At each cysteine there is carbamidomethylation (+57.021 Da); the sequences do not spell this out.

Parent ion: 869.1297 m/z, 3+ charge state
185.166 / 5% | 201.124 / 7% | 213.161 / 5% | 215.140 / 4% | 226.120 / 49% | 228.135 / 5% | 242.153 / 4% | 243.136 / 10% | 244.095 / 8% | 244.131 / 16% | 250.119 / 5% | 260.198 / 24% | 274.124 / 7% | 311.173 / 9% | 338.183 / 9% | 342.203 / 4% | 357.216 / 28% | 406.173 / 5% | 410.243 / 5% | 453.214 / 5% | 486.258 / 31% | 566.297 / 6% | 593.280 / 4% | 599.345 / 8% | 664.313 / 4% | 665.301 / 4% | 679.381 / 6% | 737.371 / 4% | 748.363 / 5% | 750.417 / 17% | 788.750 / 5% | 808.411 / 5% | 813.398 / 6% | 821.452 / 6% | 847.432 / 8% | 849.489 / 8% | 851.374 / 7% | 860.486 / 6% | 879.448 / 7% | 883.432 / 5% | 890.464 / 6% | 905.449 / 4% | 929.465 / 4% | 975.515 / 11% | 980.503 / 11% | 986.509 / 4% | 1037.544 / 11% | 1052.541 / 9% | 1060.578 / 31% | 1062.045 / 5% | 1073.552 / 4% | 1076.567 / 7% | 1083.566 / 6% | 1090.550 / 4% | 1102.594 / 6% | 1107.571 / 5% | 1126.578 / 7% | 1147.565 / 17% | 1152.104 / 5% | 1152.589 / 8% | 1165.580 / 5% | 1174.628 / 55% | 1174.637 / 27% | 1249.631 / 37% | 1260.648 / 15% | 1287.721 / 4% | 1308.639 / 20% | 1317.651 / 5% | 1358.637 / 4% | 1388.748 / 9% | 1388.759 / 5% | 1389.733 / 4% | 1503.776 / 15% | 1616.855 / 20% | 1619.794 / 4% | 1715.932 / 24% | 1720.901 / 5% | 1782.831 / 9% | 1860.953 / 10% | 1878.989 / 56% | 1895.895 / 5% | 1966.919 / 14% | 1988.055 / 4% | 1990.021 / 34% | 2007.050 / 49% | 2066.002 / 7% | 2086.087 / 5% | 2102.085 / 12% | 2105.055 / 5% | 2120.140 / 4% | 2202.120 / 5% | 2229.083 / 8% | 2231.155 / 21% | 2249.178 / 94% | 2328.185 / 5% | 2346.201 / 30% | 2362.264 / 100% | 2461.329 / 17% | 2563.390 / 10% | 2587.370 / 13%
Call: [Carbamyl]-TVLELQYVLDKLGDDEVRTDLK
Probability: 90%
PTMs: carbamylation on the N-terminus
Formula: C114H189N29O40
Calculated monoisotopic mass: 2604.3647 Da
Precursor mass error: +1.0 ppm
Intensity explained: 60%
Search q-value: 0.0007
Protein match: Caprin-1 (CAPRIN1, Q14444)
Location: 148-169
Measured neutral mass: 2604.367 Da
What each peak is:
185.166 int. VL-CO
213.161 int. VL
215.140 int. LE-CO
226.120 b2-H2O
242.153 int. LQ
243.136 int. LE
244.131 b2
260.198 y2
342.203 int. VLE
357.216 b3
486.258 b4
599.345 b5
860.486 y7
890.464 b7
929.465 b16-NH3++
975.515 y8
1060.578 y18++
1090.550 y9
1107.571 b19-NH3++
1147.565 y10
1260.648 y11
1388.748 y12
1503.776 y13
1616.855 y14
1715.932 y15
1860.953 y16-H2O
1878.989 y16
1990.021 y17-NH3
2007.050 y17
2120.140 y18
2231.155 b19
2249.178 y19
2328.185 b20-H2O
2346.201 b20
2362.264 y20
2461.329 y21

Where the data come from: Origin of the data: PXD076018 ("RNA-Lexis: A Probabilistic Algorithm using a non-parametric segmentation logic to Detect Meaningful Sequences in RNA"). The sample originates from Homo sapiens. The digestion used trypsin. Instrument: Orbitrap Exploris 480. Charge deconvolution was applied to those fragments whose charge was readable.